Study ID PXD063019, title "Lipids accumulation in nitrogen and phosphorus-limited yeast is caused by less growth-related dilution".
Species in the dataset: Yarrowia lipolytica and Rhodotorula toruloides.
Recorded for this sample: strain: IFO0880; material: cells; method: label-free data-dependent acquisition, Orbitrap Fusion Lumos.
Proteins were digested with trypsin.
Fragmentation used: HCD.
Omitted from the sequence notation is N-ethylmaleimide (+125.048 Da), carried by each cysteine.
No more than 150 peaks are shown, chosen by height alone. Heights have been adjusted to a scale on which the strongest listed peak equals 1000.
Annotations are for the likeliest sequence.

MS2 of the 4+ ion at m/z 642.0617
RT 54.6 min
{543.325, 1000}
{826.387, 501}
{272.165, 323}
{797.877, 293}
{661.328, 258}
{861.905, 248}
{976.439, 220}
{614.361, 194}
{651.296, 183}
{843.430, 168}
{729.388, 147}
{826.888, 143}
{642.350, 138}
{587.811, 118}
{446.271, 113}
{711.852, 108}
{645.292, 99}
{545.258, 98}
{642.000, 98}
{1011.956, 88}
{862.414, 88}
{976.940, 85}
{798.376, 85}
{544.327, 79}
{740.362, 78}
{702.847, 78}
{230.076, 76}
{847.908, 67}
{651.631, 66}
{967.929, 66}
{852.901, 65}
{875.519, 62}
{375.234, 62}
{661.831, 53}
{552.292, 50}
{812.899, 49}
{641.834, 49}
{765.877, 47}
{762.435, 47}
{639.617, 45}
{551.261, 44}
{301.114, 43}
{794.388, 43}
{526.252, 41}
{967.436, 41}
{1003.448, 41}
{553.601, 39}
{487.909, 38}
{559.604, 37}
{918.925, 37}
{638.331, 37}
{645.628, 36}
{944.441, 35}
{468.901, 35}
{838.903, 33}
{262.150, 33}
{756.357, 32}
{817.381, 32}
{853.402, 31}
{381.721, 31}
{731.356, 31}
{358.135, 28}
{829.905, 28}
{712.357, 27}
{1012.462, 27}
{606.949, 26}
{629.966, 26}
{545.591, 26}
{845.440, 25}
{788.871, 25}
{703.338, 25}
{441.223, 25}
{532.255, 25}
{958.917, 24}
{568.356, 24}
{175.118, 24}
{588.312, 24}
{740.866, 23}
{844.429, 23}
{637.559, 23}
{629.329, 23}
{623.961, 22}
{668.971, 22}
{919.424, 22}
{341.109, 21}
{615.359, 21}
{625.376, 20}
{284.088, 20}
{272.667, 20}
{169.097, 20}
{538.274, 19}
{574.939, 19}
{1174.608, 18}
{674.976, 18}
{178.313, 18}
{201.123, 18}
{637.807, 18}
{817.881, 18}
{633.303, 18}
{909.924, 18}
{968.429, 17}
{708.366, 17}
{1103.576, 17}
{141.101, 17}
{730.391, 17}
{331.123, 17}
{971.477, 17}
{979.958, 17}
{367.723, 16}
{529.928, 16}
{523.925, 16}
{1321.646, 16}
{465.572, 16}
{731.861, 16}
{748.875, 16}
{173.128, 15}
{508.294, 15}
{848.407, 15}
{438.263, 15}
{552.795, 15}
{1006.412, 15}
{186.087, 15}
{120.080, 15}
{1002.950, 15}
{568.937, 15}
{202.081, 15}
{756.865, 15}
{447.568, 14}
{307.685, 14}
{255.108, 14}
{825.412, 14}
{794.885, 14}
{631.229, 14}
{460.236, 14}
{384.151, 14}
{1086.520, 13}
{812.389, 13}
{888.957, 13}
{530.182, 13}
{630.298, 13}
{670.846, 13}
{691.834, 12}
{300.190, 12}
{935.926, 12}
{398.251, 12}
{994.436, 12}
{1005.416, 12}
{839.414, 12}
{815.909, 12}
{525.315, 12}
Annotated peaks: 175.118 y1 +R, 262.150 y2 +S, 375.234 y3 +L, 446.271 y4 +A, 543.325 y5 +P, 272.165 y5++, 614.361 y6 +A, 307.685 y6++, 729.388 y7 +D, 843.430 y8 +N, 1086.520 y11 +DGA, 398.251 b3 +RLQ, 568.356 b5 +GL, 625.376 b6 +G, 762.435 b7 +H, 381.721 b7++, 875.519 b8 +L, 438.263 b8++, 1103.576 b9 +C, 552.292 b9++, 1174.608 b10 +A, 587.811 b10++, 1321.646 b11 +M[Oxidation], 661.328 b11++, 441.223 b11+++, 711.852 b12++ +T, 740.362 b13++ +G, 797.877 b14++ +D, 532.255 b14+++, 826.387 b15++ +G, 551.261 b15+++, 861.905 b16++ +A, 574.939 b16+++, 918.925 b17++ +N, 976.439 b18++ +D, 651.296 b18+++, 1011.956 b19++ +A, 674.976 b19+++, 525.315 y5-H2O, 702.847 b12-H2O++, 703.338 b12-NH3++, 731.356 b13-H2O++, 788.871 b14-H2O++, 817.381 b15-H2O++, 852.901 b16-H2O++, 909.924 b17-H2O++, 967.436 b18-H2O++, 967.929 b18-NH3++, 1002.950 b19-H2O++, 1003.448 b19-NH3++, 637.559 prec-H2O++++, 637.807 prec-NH3++++, 141.101 internal AP-CO, 169.097 internal AP, 173.128 internal LS-CO, 186.087 internal QG, 201.123 internal LS, 202.081 internal ND-CO, 230.076 internal ND, 301.114 internal AND, 331.123 internal TGDG, 358.135 internal DGAN, 272.667 y5++ isotope, 544.327 y5 isotope, 552.795 b9++ isotope, 588.312 b10++ isotope, 615.359 y6 isotope, 651.631 b18+++ isotope, 661.831 b11++ isotope, 712.357 b12++ isotope, 730.391 y7 isotope, 731.861 b13-H2O++ isotope, 740.866 b13++ isotope, 798.376 b14++ isotope, 817.881 b15-H2O++ isotope, 826.888 b15++ isotope, 844.429 y8 isotope, 845.440 y8 2nd isotope, 853.402 b16-H2O++ isotope, 862.414 b16++ isotope, 919.424 b17++ isotope, 968.429 b18-NH3++ isotope, 976.940 b18++ isotope, 1012.462 b19++ isotope
Peptide candidates: {"RLQGLGHLCAM[Oxidation]TGDGANDAPALSR": "firm"}
Calculated monoisotopic mass: 2564.2224 Da; Matched intensity: 77%; Backbone bonds with an ion: 20 of 23; Precursor neutral mass: 2564.218 Da; Residues whose order the peaks leave open: R1-Q3, G4-L5